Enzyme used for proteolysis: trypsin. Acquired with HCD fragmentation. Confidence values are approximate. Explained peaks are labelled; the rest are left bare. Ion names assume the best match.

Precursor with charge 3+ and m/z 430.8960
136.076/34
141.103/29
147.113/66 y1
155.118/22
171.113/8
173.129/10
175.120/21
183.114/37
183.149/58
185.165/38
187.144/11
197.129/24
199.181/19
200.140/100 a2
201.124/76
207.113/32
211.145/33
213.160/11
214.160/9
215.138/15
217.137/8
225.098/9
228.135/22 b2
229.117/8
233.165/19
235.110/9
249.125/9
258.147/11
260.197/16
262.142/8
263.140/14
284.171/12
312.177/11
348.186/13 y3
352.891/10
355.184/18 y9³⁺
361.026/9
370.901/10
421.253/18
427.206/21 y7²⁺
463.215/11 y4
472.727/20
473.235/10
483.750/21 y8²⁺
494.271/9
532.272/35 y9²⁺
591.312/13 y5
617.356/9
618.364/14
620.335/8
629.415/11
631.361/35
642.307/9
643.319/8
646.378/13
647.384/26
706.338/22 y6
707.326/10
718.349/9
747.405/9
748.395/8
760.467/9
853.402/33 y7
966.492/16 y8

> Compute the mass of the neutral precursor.
1289.666 Da, found by subtracting 1.00728 from the m/z and multiplying the difference by 3.

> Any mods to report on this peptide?
The answer is no.

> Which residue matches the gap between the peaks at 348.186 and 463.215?
The gap comes to 115.029. The residue that fits is aspartate (D), residue mass 115.027.

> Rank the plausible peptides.
NLPLFDKDNSK (secure, 99%)